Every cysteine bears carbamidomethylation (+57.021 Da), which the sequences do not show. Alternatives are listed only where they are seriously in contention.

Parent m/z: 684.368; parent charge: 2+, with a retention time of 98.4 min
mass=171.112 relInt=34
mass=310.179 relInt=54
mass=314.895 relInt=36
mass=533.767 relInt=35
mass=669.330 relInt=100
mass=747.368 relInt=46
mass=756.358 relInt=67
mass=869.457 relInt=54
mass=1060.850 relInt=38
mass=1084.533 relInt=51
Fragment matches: y2 310.18; y5 669.33; y6 756.36; y7 869.46; y9 1084.53; b2 171.11; y9-H2O^2 533.77
Sequence: LGLNTLSPFDYK
Confidence: fairly confident
Lower-ranked matches: nothing close
PTMs: none
Elemental formula: C64H98N14O19
Calculated monoisotopic mass: 1366.7133 Da
Intensity explained: 77%
Protein match: Formimidoyltransferase-cyclodeaminase (BV898_10688, A0A1W0WJ66)
Residues: 356-367

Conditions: Species in the dataset: Ramazzottius varieornatus and Hypsibius exemplaris. Experimental condition: material: storage cells; treatment: starved 48 h. Enzymatic digestion was performed using trypsin. Instrument = Orbitrap Exploris 480; fragmentation = HCD.